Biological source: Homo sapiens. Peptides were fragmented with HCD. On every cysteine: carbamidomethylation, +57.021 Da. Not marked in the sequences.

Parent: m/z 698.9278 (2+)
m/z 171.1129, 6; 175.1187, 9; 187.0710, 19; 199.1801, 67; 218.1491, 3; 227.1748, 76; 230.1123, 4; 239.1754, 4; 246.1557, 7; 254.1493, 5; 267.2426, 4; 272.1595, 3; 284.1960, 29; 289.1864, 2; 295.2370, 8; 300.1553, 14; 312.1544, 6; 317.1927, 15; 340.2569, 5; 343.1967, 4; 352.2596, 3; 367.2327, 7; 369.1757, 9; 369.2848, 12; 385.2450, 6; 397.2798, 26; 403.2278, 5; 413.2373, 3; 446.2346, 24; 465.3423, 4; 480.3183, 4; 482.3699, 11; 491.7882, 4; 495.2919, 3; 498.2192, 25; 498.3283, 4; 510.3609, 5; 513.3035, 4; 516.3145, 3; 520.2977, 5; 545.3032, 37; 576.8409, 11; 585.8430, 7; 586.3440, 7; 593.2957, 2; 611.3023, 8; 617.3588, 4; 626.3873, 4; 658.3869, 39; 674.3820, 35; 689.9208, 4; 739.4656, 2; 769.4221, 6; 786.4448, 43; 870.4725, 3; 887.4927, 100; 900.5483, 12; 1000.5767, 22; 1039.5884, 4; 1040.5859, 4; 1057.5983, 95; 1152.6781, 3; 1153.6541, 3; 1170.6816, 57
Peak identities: 175.1187 -> y1 | 246.1557 -> y2 | 317.1927 -> y3 | 446.2346 -> y4 | 545.3032 -> y5 | 658.3869 -> y6 | 786.4448 -> y7 | 887.4927 -> y8 | 1000.5767 -> y9 | 1057.5983 -> y10 | 1170.6816 -> y11 | 585.8430 -> y11^2 | 227.1748 -> b2 | 340.2569 -> b3 | 397.2798 -> b4 | 510.3609 -> b5 | 739.4656 -> b7 | 769.4221 -> y7-NH3 | 870.4725 -> y8-NH3 | 491.7882 -> y9-H2O^2 | 1039.5884 -> y10-H2O | 520.2977 -> y10-H2O^2 | 1152.6781 -> y11-H2O | 1153.6541 -> y11-NH3 | 576.8409 -> y11-H2O^2 | 199.1801 -> a2 | 369.2848 -> a4 | 482.3699 -> a5 | 689.9208 -> precursor-H2O^2 | 171.1129 -> internal-LG | 230.1123 -> internal-TQ | 254.1493 -> internal-GLT-H2O | 272.1595 -> internal-GLT | 284.1960 -> internal-LLG | 300.1553 -> internal-VEA | 343.1967 -> internal-LTQ | 385.2450 -> internal-LGLT | 413.2373 -> internal-LVEA | 586.3440 -> y11^2 13C | 1040.5859 -> y10-H2O 13C
Rank 1: LLLGLTQLVEAAR
How sure: 99%
Molecular formula: C63H113N17O18
Calculated mass: 1395.8449 Da
Precursor error: -2.8 ppm
Taxon: Homo sapiens